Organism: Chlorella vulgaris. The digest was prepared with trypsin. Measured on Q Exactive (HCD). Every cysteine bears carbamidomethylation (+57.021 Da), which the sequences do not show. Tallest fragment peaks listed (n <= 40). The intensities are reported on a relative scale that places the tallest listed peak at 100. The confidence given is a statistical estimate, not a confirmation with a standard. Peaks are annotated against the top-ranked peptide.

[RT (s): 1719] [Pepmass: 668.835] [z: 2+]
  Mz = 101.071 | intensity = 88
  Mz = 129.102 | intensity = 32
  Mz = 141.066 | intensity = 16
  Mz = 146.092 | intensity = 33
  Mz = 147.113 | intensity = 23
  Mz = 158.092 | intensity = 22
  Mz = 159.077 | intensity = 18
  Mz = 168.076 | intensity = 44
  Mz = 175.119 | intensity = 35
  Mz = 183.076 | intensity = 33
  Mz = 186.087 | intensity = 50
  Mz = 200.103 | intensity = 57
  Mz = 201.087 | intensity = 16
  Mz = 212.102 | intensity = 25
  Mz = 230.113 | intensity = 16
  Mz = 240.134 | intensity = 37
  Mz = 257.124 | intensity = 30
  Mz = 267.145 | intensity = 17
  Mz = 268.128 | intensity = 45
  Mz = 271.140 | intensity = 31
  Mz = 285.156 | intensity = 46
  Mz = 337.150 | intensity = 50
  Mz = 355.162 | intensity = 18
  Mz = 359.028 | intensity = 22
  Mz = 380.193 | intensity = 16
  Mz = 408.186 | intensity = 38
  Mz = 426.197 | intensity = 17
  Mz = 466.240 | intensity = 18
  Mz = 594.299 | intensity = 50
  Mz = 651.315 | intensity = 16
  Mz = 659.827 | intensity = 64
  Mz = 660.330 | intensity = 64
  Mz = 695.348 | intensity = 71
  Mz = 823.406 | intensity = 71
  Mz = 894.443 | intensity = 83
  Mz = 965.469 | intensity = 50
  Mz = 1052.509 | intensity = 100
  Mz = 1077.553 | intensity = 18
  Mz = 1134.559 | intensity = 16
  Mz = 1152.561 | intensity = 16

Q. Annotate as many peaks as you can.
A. y11 (1052.509), a1 (101.071), y9 (894.443), y7 (695.348), y8 (823.406), prec-H2O(2+) isotope (660.330), prec-H2O(2+) (659.827), int(AQ) (200.103), y6 (594.299), b2 (186.087), b3 (285.156), b3-NH3 (268.128), b2-H2O (168.076), y1 (175.119), int(AAQ) (271.140), int(QT-H2O) (212.102), a2 (158.092), int(SA) (159.077), y4 (466.240), b4-NH3 (355.162), b5-NH3 (426.197), b3-H2O (267.145), int(SA-H2O) (141.066), y12-NH3 (1134.559), int(QT) (230.113)

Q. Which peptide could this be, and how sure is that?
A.
- QGVSAAQTGAGYAR | 0.99

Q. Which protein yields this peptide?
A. Rhodanese domain-containing protein (D9Q98_006445, A0A9D4TKB0), residues 89 to 102.

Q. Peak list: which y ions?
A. y1, y4, y6, y7, y8, y9 and y11.